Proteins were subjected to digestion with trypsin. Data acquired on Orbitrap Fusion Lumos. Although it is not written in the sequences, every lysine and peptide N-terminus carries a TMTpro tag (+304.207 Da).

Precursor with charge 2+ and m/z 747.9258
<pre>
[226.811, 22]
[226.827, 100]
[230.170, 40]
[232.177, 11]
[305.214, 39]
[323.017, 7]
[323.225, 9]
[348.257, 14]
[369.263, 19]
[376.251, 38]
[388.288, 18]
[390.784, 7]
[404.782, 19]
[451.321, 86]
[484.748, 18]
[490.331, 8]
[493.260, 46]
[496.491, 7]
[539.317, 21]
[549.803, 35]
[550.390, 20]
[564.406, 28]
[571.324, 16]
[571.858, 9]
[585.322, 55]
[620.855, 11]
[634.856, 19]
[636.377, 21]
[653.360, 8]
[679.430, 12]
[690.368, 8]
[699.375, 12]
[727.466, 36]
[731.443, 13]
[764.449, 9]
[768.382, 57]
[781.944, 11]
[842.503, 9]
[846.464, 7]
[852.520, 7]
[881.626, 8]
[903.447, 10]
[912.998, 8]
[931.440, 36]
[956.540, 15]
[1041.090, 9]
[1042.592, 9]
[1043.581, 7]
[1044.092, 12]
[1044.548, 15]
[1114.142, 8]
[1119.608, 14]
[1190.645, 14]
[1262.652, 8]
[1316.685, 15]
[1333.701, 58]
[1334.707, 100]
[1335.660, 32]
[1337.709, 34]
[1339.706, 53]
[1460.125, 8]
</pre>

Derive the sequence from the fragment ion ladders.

Neutral mass 1493.837 Da (precursor m/z 747.9258, 2+).

y series, read from the C-terminus, beginning at water plus a proton (19.018):
y1 451.321: +432.303 = K(+304.21)
y2 564.406: +113.085 = L/I
y3 727.466: +163.060 = Y
y4 842.503: +115.037 = D
y5 956.540: +114.037 = N
y6 1119.608: +163.068 = Y
The last y ion falls 375.24 short of MH+, which corresponds to A with the terminal +304.21

In the b series, reading runs from the N-terminus and begins at a proton (1.007):
b1 376.251: +375.244 = A with the terminal +304.21
b2 539.317: +163.066 = Y
b3 653.360: +114.043 = N
b4 768.382: +115.022 = D
b5 931.440: +163.058 = Y
Going from the last b ion to the whole peptide (MH+ minus water): 545.39 = possibly K(+304.21) + L/I

It matches AYNDYLK, which is 1493.838 Da by calculation. Caveat: nothing in these steps tells L from I.

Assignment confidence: very high
Peak annotations: y1 (451.321) | b4 (768.382) | intact tag (305.214) | b1 (376.251) | b5 (931.440) | y3 (727.466) | y2 (564.406) | b2 (539.317) | b6 (1044.548) | y5 (956.540) | a1 (348.257) | y6 (1119.608) | y4 (842.503) | b3 (653.360)